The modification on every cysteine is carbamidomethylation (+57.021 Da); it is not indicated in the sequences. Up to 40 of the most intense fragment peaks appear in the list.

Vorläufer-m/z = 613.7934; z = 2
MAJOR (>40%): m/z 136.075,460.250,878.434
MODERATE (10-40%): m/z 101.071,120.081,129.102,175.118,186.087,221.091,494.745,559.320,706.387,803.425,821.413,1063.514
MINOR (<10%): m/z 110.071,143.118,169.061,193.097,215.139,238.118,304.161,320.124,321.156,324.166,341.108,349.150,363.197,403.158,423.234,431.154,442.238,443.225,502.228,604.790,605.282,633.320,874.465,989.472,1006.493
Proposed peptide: YGQGDFVPTSR (99%)
Modifications: none | Precursor error: -0.4 ppm | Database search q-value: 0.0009 | Neutral mass: 1225.572 Da | Termini: one end was not made by the enzyme | Residues whose order the peaks leave open: T9-S10
Marked peaks: 460.250 y4+, 878.434 y8+, 136.075 imm. Y, 706.387 y6+, 101.071 imm. Q, 559.320 y5+, 494.745 y9-H2O++, 821.413 y7+, 1063.514 y10+, 221.091 b2+, 120.081 imm. F, 186.087 int GQ, 175.118 y1+, 349.150 b3+, 443.225 y4-NH3+, 1006.493 y9+, 193.097 a2+, 363.197 y3+, 604.790 prec-H2O++, 605.282 prec-NH3++, 320.124 int GDF, 989.472 y9-NH3+, 321.156 a3+, 442.238 y4-H2O+

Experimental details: Biological source: Marchantia polymorpha. Sample conditions: run type: fraction series; material: thallus with rhizoids; pooled conditions: Tak-1, Tak-2, Mpfer-1, Mpmri-1; extract: strong cation exchange fractionation; fraction: SCX fraction 7. Proteins were cut into peptides with trypsin. Fragment spectra were generated by HCD and measured on Q Exactive Plus.